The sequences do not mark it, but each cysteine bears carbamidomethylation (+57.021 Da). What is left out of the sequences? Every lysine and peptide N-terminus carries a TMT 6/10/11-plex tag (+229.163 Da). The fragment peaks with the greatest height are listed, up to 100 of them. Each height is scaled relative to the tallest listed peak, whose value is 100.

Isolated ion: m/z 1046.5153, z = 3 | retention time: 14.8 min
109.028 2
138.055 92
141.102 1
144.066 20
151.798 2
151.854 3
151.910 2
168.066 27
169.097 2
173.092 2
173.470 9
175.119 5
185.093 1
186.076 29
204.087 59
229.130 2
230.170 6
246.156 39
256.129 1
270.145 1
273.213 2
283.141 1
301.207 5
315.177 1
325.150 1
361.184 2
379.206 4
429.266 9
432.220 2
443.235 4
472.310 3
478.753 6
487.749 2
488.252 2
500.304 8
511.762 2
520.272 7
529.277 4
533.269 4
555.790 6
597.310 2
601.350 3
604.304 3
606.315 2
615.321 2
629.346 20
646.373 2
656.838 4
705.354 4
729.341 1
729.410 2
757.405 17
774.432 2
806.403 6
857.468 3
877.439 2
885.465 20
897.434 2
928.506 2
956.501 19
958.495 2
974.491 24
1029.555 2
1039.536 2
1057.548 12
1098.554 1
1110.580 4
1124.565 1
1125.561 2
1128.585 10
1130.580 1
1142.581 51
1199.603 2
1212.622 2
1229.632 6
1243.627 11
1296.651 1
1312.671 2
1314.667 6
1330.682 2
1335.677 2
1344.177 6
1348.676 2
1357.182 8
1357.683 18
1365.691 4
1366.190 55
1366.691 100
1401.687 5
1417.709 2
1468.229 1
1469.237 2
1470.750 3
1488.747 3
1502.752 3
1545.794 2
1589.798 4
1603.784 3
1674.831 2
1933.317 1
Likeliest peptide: AQAEQQATATTSATPAPATTATADAR, carrying O-linked sugar of composition HexNAc2 (+406.159 Da) at an undetermined site
ID confidence: 0.90
Other contenders: none in contention
Annotation: 138.06 [oxonium HexNAc fragment]; 141.10 [int PA-CO]; 144.07 [oxonium HexNAc fragment]; 168.07 [oxonium HexNAc-2H2O]; 169.10 [int PA]; 173.09 [int AT]; 175.12 [y1]; 186.08 [oxonium HexNAc-H2O]; 204.09 [oxonium HexNAc]; 229.13 [y2-NH3]; 230.17 [whole tag]; 246.16 [y2]; 270.15 [int ATP]; 273.21 [a1]; 301.21 [b1]; 361.18 [y3]; 429.27 [b2]; 432.22 [y4]; 472.31 [a3]; 487.75 [y10(2+)]; 488.25 [y10(2+) iso1]; 500.30 [b3]; 533.27 [y5]; 601.35 [a4]; 604.30 [y6]; 629.35 [b4]; 705.35 [y7]; 729.41 [a5]; 757.41 [b5]; 806.40 [y8]; 857.47 [a6]; 877.44 [y9]; 885.47 [b6]; 928.51 [a7]; 956.50 [b7]; 974.49 [y10]; 1029.56 [a8]; 1039.54 [b8-H2O]; 1057.55 [b8]; 1110.58 [b9-H2O]; 1124.57 [y12-H2O]; 1125.56 [y12-NH3]; 1128.59 [b9]; 1142.58 [y12]; 1229.63 [b10]; 1243.63 [y13]; 1296.65 [y14-H2O]; 1312.67 [b11-H2O]; 1314.67 [y14]; 1330.68 [b11]; 1366.19 [Y0(2+)]; 1366.69 [Y0(2+) iso1]; 1401.69 [y15]; 1417.71 [b12]; 1470.75 [b13-H2O]; 1488.75 [b13]; 1502.75 [y16]; 1589.80 [b14]; 1603.78 [y17]; 1674.83 [y18]

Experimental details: The sample was prepared from Thermochaetoides thermophila. Sample conditions: strain: CGMCC 3.17990; material: mycelium; medium: CCM medium; time: 3 days growth; temperature: 30, 50 and 55 °C mixed in one TMT set; fraction: 2. Proteolytic enzyme: trypsin. How were the spectra acquired? On Q Exactive Plus, using HCD.